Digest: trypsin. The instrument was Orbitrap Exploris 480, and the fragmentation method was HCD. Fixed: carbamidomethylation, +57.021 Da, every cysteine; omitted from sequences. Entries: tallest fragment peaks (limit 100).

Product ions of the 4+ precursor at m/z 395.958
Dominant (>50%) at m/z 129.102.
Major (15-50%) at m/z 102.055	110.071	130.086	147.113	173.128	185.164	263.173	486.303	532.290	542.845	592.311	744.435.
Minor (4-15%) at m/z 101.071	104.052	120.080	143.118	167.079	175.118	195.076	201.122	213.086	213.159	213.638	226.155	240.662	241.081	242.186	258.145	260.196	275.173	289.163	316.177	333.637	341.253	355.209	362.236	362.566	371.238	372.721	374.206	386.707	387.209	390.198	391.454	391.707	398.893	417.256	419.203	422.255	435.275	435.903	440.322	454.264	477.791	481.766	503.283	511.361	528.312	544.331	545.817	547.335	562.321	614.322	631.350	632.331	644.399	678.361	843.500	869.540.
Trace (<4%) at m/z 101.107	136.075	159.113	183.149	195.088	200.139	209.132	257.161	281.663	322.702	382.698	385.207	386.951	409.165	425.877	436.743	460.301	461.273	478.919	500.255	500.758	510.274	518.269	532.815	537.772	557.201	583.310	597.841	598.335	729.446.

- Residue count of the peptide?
  It contains 14 residues.

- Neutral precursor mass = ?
  1579.803 Da = 4 × (m/z − 1.00728).

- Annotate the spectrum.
  y1-H2O 129.102, y1 147.113, Imm-H 110.071, Imm-E 102.055, y1-NH3 130.086, y6 644.399, precursor-H2O^4 391.454, y8^2 435.275, Imm-M 104.052, b2-NH3 241.081, y8 869.540, precursor-NH3^4 391.707, a1 101.071, y2-H2O 242.186, y5 547.335, y2 260.196, y11^3 398.893, y10^3 355.209, Imm-K 101.107, y11^2 597.841, y6^2 322.702, b5-H2O 557.201

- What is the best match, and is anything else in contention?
  - QEEMGHPKPSSIIK, probability 0.99
Looks chimeric with: VLKVLVDKNR, charge 3, m/z 395.25; its peaks: y1 175.118, b2 213.159, y2 289.163, b3 341.253, y3 417.256, b4 440.322, y5 631.350, y6 744.435, y7 843.500